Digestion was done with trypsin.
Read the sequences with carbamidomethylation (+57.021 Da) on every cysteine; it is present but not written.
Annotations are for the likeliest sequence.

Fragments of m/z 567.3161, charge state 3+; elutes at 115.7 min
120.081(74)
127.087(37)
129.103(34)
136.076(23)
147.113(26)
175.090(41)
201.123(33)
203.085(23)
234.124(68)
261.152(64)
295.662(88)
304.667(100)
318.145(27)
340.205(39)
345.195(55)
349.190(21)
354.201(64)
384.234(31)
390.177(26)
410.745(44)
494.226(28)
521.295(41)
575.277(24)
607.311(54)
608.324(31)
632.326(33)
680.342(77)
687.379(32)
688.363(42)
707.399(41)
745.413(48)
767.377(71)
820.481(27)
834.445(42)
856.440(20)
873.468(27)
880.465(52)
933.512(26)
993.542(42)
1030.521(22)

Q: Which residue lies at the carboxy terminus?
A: The residue is lysine (K).

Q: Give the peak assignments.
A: 147.11 y1+ +K, 349.19 y3+ +MA, 680.34 y6+ +PSF, 767.38 y7+ +S, 880.47 y8+ +L, 993.54 y9+ +L, 384.23 b3+ +RIN, 521.30 b4+ +H, 261.15 b4++, 608.32 b5+ +S, 304.67 b5++, 707.40 b6+ +V, 354.20 b6++, 820.48 b7+ +L, 410.75 b7++, 129.10 y1-H2O+, 201.12 y2-NH3+, 127.09 b2-NH3++, 295.66 b5-H2O++, 345.20 b6-H2O++, 175.09 int(MA-CO), 203.09 int(MA), 120.08 imm F

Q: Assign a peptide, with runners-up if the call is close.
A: RINHSVLLSPSFMAK (near certain)